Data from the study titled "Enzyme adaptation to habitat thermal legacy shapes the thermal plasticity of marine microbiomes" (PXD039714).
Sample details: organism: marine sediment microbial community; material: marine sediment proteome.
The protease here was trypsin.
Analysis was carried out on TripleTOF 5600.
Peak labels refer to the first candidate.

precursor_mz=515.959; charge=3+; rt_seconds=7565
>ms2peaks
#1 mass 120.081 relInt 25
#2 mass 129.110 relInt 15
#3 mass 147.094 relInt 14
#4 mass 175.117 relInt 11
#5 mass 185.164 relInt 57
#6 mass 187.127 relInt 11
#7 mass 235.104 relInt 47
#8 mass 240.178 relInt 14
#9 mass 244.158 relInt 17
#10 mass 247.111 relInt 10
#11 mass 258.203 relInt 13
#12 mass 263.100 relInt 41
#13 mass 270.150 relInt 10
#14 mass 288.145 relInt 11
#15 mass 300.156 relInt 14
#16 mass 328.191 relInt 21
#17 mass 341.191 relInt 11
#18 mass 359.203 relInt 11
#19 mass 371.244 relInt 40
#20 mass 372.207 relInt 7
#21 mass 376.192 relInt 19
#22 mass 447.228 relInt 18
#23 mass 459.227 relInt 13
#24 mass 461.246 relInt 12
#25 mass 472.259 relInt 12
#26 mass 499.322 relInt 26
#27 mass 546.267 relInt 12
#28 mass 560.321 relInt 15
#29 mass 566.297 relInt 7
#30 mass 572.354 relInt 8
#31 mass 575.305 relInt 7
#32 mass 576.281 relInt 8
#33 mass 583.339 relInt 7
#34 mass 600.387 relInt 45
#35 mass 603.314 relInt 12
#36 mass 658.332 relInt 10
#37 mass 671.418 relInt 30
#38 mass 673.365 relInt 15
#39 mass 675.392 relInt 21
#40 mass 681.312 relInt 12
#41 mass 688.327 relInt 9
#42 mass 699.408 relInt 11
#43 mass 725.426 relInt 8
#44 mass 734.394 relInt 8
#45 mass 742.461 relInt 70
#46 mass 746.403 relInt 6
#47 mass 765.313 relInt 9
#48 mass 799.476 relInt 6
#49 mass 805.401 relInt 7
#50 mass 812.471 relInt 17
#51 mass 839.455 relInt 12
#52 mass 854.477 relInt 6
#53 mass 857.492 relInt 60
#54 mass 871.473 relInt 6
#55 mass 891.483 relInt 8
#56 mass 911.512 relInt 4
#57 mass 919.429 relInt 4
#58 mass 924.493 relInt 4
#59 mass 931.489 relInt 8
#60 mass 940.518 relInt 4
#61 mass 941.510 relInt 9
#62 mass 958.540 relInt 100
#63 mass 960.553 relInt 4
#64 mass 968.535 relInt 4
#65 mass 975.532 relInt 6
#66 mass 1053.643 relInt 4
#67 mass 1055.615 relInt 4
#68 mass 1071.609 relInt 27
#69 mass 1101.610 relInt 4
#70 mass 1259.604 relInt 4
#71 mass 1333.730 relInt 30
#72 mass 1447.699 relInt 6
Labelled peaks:
* 120.081 = imm. F
* 175.117 = y1
* 185.164 = a2
* 328.191 = b3
* 371.244 = y3
* 376.192 = int IDF
* 600.387 = y5
* 671.418 = y6
* 725.426 = y7-17
* 742.461 = y7
* 857.492 = y8
* 940.518 = y9-18
* 941.510 = y9-17
* 958.540 = y9
* 1071.609 = y10
* 1333.730 = y12
Likeliest peptide: VIDFLTDAATKPVR [99%]
Matched intensity: 47%
Bonds covered: 10 of 13
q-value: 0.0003
Residues the ladder does not order: V1-I2, T10-K11, P12-V13